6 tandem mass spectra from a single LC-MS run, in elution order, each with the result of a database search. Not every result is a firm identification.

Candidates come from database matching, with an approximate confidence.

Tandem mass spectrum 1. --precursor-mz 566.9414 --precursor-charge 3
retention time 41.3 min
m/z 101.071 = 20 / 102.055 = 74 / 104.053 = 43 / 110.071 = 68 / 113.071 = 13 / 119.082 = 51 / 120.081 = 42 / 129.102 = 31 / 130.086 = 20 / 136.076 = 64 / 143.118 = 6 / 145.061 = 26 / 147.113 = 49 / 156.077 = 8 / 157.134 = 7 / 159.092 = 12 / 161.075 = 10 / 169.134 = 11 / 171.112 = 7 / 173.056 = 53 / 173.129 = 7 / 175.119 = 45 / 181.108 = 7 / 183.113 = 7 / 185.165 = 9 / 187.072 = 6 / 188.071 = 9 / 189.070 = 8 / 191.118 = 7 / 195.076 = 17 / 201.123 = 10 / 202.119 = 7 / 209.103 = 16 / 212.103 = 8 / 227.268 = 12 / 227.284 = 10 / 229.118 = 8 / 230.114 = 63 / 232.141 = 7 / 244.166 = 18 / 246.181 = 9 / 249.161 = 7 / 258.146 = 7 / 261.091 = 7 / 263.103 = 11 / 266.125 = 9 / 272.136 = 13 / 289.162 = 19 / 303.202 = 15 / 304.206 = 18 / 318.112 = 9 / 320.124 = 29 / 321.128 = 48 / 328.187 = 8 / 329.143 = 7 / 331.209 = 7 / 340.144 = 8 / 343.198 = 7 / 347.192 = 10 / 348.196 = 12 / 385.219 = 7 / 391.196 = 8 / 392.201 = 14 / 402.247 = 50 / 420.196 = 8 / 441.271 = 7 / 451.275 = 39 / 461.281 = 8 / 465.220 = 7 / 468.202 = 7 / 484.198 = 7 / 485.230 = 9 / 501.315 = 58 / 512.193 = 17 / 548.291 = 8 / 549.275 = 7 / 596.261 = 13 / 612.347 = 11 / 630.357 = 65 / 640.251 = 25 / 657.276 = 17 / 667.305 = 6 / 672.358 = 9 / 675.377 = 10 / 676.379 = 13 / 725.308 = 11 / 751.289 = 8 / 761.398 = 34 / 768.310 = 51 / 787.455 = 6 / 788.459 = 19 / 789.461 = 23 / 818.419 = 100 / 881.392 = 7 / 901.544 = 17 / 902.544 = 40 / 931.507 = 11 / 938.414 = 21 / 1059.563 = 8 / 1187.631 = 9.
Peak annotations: y1 (175.119) | y2 (289.162) | y3 (402.247) | y4 (501.315) | y5 (630.357) | y6 (761.398) | y7 (818.419) | y8 (931.507) | y9 (1059.563) | y10 (1187.631) | b1 (173.056) | b4 (512.193) | b5 (640.251) | b6 (768.310) | b7 (881.392) | b8 (938.414) | y2-NH3 (272.136) | y3-NH3 (385.219) | y5-H2O (612.347) | b6-NH3 (751.289) | a1 (145.061) | a4 (484.198) | internal GME (318.112) | internal MAH (340.144) | internal AHQQ (465.220) | internal MAHQ (468.202) | immonium Q (101.071) | immonium E (102.055) | immonium M (104.053) | immonium H (110.071)
Candidates: {"(carb)-EMAHQQIGMEVLNR": 0.85, "anything else": 0.15}

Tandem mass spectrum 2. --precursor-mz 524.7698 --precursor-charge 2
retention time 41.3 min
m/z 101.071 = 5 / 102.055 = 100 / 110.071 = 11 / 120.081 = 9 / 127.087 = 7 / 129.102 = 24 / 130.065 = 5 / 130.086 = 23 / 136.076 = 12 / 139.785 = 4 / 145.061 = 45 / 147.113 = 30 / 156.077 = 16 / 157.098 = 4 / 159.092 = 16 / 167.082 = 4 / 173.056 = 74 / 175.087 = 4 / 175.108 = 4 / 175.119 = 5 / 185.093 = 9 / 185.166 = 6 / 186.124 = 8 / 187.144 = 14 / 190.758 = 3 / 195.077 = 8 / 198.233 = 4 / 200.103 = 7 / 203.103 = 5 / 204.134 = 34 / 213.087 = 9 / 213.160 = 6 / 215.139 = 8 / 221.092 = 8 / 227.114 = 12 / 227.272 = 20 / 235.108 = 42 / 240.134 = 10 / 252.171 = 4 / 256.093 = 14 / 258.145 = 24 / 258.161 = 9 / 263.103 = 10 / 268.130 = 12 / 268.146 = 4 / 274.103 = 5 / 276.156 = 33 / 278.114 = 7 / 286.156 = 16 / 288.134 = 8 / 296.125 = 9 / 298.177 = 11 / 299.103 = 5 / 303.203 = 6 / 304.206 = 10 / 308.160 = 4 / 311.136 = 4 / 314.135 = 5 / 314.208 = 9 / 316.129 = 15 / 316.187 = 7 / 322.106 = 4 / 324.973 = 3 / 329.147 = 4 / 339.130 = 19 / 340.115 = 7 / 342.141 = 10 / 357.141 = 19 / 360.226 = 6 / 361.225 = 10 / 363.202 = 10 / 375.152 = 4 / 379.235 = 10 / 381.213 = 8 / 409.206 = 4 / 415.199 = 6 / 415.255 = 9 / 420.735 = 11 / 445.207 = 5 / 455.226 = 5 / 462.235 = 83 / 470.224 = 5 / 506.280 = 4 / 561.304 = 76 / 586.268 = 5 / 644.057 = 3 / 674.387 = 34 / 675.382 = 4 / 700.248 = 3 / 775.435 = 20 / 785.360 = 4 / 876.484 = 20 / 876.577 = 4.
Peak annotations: y1 (147.113) | y2 (276.156) | y3 (462.235) | y4 (561.304) | y5 (674.387) | y6 (775.435) | y7 (876.484) | b1 (173.056) | b2 (274.103) | b3 (375.152) | y1-H2O (129.102) | y1-NH3 (130.086) | y2-H2O (258.145) | y3-NH3 (445.207) | b2-H2O (256.093) | b3-H2O (357.141) | b4-H2O (470.224) | a1 (145.061) | internal TT-CO (175.108) | internal TT-H2O (185.093) | internal IV-CO (185.166) | internal TI-CO (187.144) | internal TT (203.103) | internal IV (213.160) | internal TI (215.139) | internal VW-CO (258.161) | internal VW (286.156) | internal WE-CO (288.134) | internal TTI-H2O (298.177) | internal TIV (314.208) | internal WE (316.129) | internal TTI (316.187) | internal VWE (415.199) | internal TTIV (415.255) | immonium E (102.055) | immonium W (159.092)
Candidates: {"(carb)-ETTIVWEK": 0.90}

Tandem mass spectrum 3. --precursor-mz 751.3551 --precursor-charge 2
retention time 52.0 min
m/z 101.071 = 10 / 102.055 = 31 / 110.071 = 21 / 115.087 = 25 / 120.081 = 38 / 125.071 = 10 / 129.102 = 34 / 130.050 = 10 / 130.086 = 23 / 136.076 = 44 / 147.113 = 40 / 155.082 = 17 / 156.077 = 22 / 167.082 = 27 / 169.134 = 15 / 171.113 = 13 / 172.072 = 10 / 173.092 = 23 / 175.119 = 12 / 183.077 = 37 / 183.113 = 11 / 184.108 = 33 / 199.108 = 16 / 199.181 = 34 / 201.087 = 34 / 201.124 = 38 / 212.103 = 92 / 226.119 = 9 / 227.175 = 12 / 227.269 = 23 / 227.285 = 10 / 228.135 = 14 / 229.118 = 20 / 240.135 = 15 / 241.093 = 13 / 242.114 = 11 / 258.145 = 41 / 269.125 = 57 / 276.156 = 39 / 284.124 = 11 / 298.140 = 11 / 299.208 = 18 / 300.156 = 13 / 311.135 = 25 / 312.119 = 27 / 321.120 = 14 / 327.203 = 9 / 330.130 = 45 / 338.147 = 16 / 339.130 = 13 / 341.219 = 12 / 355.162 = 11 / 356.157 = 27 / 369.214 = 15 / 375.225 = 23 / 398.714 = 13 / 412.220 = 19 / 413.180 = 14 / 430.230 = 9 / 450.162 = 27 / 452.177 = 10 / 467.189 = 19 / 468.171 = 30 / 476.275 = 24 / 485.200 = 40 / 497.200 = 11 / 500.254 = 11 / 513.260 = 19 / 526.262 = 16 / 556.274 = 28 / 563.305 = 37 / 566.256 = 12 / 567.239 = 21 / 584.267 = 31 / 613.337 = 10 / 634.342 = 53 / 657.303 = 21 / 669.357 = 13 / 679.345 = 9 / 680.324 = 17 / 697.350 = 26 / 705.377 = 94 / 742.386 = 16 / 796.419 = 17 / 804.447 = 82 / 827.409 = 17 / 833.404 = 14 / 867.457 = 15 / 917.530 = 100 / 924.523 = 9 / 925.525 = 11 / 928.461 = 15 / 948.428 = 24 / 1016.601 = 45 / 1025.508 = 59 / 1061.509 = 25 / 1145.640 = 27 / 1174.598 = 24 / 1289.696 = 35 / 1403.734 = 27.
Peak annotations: y1 (156.077) | y3 (413.180) | y4 (526.262) | y5 (657.303) | y7 (827.409) | y8 (928.461) | y9 (1025.508) | y9++ (513.260) | b2 (201.087) | b3 (330.130) | b2-H2O (183.077) | b3-H2O (312.119) | a1 (102.055) | a2 (173.092) | immonium Q (101.071) | immonium H (110.071) | immonium F (120.081)
Candidates: {"EAEFPTGIMLEQH": 0.99}

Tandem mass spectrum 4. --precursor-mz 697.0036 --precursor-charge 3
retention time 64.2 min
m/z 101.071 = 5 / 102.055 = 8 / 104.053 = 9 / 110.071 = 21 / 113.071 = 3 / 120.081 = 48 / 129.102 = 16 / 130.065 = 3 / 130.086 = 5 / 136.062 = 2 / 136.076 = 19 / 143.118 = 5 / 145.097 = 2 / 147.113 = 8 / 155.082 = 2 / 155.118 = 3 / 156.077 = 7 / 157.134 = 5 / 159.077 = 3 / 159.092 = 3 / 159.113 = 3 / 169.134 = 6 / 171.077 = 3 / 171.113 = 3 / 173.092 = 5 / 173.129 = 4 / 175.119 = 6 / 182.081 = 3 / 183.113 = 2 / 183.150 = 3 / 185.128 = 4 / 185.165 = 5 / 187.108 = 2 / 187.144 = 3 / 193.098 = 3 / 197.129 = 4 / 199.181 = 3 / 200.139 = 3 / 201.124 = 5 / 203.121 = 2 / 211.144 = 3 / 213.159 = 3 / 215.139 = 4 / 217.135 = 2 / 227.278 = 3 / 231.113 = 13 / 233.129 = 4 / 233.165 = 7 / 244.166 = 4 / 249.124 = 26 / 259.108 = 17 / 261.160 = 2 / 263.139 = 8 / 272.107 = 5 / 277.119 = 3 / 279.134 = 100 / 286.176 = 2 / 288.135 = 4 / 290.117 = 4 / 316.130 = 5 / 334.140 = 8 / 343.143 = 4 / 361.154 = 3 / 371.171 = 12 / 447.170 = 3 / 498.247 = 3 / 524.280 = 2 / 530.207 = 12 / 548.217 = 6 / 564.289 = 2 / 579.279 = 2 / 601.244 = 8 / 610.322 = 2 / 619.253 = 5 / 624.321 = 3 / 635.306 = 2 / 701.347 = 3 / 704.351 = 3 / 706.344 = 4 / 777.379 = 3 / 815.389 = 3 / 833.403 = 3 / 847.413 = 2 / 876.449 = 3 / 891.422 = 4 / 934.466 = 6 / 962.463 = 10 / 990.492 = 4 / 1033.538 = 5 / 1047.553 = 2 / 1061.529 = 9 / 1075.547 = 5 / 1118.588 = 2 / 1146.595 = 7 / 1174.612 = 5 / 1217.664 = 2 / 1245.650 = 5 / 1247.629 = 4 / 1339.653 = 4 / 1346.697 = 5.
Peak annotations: y1 (182.081) | y2 (279.134) | y13 (1339.653) | b2 (277.119) | b3 (334.140) | b2-H2O (259.108) | b3-H2O (316.130) | b4-H2O (447.170) | b5-H2O (548.217) | b6-H2O (619.253) | a1 (102.055) | a2 (249.124) | internal GI-CO (143.118) | internal TA-CO (145.097) | internal TA-H2O (155.082) | internal AI-CO (157.134) | internal VP-CO (169.134) | internal GI (171.113) | internal TA (173.092) | internal AI (185.128) | internal VP (197.129) | internal GMT-H2O (272.107) | internal TAI (286.176) | internal GMT (290.117) | internal GMTA (361.154) | immonium M (104.053) | immonium H (110.071) | immonium F (120.081) | immonium Y (136.076)
Candidates: {"EFGMTAIANGIAHHGGFVPY": 0.80, "anything else": 0.20}

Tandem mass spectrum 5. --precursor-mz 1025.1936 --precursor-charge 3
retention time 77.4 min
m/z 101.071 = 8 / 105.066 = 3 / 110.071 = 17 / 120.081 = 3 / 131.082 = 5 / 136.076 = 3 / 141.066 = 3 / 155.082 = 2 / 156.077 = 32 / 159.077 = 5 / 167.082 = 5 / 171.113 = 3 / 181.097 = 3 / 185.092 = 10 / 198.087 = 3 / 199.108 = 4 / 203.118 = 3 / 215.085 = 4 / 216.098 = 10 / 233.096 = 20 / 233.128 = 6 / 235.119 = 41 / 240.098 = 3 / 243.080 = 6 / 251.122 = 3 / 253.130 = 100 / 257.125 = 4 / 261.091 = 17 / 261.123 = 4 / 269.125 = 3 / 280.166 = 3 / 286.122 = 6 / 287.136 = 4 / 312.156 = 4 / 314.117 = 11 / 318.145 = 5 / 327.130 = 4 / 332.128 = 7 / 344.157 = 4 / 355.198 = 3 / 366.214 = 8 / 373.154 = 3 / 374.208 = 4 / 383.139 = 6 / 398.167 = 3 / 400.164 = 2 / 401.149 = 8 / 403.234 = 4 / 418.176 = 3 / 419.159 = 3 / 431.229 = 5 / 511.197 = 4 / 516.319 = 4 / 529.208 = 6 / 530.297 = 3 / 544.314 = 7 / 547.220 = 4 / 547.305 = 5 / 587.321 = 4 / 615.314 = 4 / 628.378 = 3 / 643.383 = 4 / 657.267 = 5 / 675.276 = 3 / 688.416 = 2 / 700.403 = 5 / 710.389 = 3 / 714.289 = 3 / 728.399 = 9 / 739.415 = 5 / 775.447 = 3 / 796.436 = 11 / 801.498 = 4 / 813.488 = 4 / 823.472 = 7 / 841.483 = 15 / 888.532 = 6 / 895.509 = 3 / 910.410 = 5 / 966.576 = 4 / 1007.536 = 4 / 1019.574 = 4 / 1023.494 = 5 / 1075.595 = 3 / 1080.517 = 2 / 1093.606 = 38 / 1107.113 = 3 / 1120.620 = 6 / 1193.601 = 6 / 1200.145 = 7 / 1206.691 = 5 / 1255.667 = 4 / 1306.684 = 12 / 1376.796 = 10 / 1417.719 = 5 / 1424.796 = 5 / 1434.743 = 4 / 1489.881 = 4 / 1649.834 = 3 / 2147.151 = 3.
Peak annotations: y1 (156.077) | y2 (253.130) | y3 (366.214) | y6 (739.415) | y7 (796.436) | y8 (895.509) | y10 (1093.606) | y10++ (547.305) | y11 (1206.691) | y13 (1376.796) | y14 (1489.881) | y21++ (1107.113) | y23++ (1200.145) | b2 (261.091) | b3 (332.128) | b4 (419.159) | b5 (547.220) | b6 (675.276) | y2-H2O (235.119) | y10-H2O (1075.595) | y24-NH3++ (1255.667) | b2-H2O (243.080) | b3-H2O (314.117) | b4-H2O (401.149) | b5-H2O (529.208) | b6-H2O (657.267) | b7-H2O (714.289) | a2 (233.096) | internal AS-CO (131.082) | internal AS-H2O (141.066) | internal GP (155.082) | internal AS (159.077) | internal IG (171.113) | internal PT-H2O (181.097) | internal SQ-H2O (198.087) | internal PT (199.108) | internal SQ (216.098) | internal PY-CO (233.128) | internal QQ (257.125) | internal PY (261.123) | internal ASQ-H2O (269.125) | internal ASQ (287.136) | internal GPY (318.145) | internal SQQ (344.157) | internal SGPL (355.198) | internal MSGP (373.154) | internal PYL (374.208) | internal MASQ (418.176) | internal GPYL (431.229) | internal PTVGPY (615.314) | immonium Q (101.071) | immonium H (110.071) | immonium Y (136.076)
Candidates: {"EMASQQGETMSGPLHIGLIPTVGPYLLPH": 0.99}

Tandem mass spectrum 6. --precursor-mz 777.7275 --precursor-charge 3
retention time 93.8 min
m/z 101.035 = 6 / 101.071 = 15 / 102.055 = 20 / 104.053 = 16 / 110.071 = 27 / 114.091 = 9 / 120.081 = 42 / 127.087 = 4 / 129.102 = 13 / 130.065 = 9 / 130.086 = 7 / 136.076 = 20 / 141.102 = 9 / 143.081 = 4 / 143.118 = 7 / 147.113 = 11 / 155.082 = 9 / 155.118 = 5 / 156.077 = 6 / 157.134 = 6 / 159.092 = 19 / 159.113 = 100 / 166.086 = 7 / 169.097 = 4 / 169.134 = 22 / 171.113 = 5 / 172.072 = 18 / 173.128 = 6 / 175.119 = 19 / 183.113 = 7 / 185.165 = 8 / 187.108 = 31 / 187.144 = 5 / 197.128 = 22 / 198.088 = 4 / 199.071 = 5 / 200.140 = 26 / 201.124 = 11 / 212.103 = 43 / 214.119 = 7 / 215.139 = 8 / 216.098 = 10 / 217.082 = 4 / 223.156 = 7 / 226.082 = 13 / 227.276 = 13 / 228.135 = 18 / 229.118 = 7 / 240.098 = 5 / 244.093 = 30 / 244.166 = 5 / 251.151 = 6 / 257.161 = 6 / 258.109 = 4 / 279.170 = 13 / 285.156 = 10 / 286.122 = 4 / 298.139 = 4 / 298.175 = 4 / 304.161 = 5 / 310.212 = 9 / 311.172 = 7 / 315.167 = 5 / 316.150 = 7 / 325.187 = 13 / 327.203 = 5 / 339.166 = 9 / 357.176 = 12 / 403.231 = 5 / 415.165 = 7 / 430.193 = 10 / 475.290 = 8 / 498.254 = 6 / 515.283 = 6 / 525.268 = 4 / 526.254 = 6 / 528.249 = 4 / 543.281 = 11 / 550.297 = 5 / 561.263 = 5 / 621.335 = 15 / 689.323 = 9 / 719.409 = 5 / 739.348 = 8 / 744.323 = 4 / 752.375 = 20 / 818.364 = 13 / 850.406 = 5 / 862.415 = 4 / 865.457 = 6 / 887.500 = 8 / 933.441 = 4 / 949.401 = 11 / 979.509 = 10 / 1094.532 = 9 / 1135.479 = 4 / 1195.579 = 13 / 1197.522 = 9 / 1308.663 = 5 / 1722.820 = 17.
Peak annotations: y1 (175.119) | y2 (304.161) | y3 (403.231) | y4 (550.297) | y5 (621.335) | y5++ (311.172) | y6 (752.375) | y7 (865.457) | y8 (979.509) | y9 (1094.532) | y10 (1195.579) | y11 (1308.663) | y15 (1722.820) | b1 (101.035) | b2 (172.072) | b3 (285.156) | a3 (257.161) | internal PGM (286.122) | internal LPN (325.187) | internal PGME (415.165) | internal PGMEL (528.249) | immonium E (102.055) | immonium M (104.053) | immonium F (120.081)
Candidates: {"(carb)-GALPNIPGMELTDNLMAFVER": 0.90}

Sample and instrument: Protease used: trypsin. Fragmentation type: HCD.